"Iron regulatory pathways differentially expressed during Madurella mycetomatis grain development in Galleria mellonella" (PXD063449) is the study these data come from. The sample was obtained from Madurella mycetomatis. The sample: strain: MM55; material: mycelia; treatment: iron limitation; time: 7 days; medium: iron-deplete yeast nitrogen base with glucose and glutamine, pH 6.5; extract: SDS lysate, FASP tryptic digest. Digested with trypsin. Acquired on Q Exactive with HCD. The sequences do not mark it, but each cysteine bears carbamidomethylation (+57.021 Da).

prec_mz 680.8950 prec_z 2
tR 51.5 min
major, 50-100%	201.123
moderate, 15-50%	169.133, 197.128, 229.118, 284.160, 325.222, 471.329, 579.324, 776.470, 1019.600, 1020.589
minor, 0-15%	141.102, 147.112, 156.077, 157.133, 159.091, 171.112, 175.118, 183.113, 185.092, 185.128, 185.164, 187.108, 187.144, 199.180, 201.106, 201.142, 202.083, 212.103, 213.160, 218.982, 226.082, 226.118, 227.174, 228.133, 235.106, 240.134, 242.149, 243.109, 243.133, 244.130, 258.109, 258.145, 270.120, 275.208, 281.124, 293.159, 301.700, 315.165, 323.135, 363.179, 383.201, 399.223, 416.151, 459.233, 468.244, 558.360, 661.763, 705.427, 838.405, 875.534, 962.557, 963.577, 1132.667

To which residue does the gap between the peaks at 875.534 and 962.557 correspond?
Taking the difference yields 87.023, in agreement with serine (S), residue mass 87.032.

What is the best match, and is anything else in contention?
DLLGSVAFSPVKK (confident)

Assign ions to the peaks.
| m/z | ion |
|---|---|
| 147.112 | y1+ |
| 169.133 | PV-CO internal |
| 171.112 | LG internal |
| 185.092 | SP internal |
| 187.108 | SV internal |
| 197.128 | PV internal |
| 199.180 | LL-CO internal |
| 201.123 | a2+ |
| 226.118 | GSV-H2O internal |
| 227.174 | LL internal |
| 229.118 | b2+ |
| 235.106 | FS internal |
| 240.134 | LGS-H2O internal |
| 244.130 | GSV internal |
| 258.145 | LGS internal |
| 275.208 | y2+ |
| 284.160 | SPV internal |
| 315.165 | GSVA internal |
| 325.222 | PVK internal |
| 399.223 | b4+ |
| 468.244 | b5-H2O+ |
| 471.329 | y4+ |
| 558.360 | y5+ |
| 705.427 | y6+ |
| 776.470 | y7+ |
| 875.534 | y8+ |
| 962.557 | y9+ |
| 1019.600 | y10+ |
| 1132.667 | y11+ |